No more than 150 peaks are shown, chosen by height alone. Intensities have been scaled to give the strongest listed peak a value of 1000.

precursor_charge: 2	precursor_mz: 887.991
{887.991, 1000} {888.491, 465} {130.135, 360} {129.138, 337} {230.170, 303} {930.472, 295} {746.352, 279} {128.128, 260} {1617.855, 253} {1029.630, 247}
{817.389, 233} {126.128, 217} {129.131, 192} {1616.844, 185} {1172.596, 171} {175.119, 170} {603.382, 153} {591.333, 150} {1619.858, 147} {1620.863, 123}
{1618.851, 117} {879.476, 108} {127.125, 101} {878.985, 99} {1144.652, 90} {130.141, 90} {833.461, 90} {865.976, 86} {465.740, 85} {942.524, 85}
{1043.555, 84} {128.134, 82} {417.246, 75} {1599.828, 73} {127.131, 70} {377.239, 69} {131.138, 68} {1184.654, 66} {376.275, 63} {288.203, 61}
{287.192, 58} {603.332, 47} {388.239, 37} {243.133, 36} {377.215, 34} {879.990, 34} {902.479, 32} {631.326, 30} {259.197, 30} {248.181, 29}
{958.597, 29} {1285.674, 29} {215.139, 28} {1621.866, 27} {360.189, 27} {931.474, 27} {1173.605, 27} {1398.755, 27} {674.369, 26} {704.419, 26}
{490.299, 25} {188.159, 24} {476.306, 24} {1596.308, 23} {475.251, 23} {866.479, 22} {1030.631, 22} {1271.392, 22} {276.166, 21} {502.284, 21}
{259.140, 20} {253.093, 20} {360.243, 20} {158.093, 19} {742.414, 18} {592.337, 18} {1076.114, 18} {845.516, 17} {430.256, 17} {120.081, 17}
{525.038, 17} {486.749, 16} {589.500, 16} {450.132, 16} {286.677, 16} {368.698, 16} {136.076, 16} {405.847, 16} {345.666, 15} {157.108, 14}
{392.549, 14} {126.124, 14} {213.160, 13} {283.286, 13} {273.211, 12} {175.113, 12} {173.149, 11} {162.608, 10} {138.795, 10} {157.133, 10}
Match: (+229.16)-GTNEDALIEILTTR - 0.99
Modifications: a TMT 6/10/11-plex tag on the N-terminus | Chemical formula: C73[13C]4H132N19[15N]O27 | Calculated mass: 1773.9675 Da | Bonds covered: 13 of 13 | From protein: Annexin A3 (ANXA3, P12429) | Protein's organism: Homo sapiens | Measured neutral mass: 1773.967 Da | Cleavage: one end was not made by the enzyme
Peak labels:
175.119 → y1
276.166 → y2
377.215 → y3
490.299 → y4
603.382 → y5
845.516 → y7
958.597 → y8
1029.630 → y9
1144.652 → y10
287.192 → b1
388.239 → b2
502.284 → b3
631.326 → b4
746.352 → b5
817.389 → b6
930.472 → b7
1043.555 → b8
1172.596 → b9
1285.674 → b10
1398.755 → b11
157.108 → y1-H2O
158.093 → y1-NH3
259.140 → y2-NH3
360.189 → y3-NH3
259.197 → a1
360.243 → a2
603.332 → a4
902.479 → a7
878.985 → prec-H2O^2
879.476 → prec-NH3^2
887.991 → prec^2
215.139 → LT internal
243.133 → IE internal
230.170 → tag ion
126.124 → reporter
126.128 → reporter
127.125 → reporter
127.131 → reporter
128.128 → reporter
128.134 → reporter
129.131 → reporter
129.138 → reporter
130.135 → reporter
130.141 → reporter
131.138 → reporter
888.491 → prec^2+i
931.474 → b7+i
1030.631 → y9+i
1173.605 → b9+i

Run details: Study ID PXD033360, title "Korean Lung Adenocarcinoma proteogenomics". This one is from Homo sapiens. Conditions of this sample: material: lung tissue; clinical group: never-smoker lung adenocarcinoma without EGFR or ALK alteration; extract: tryptic peptides, high-pH reversed-phase fraction, global proteome; fraction: 9. Proteins were subjected to digestion with trypsin. Fragmentation: HCD; instrument: Q Exactive.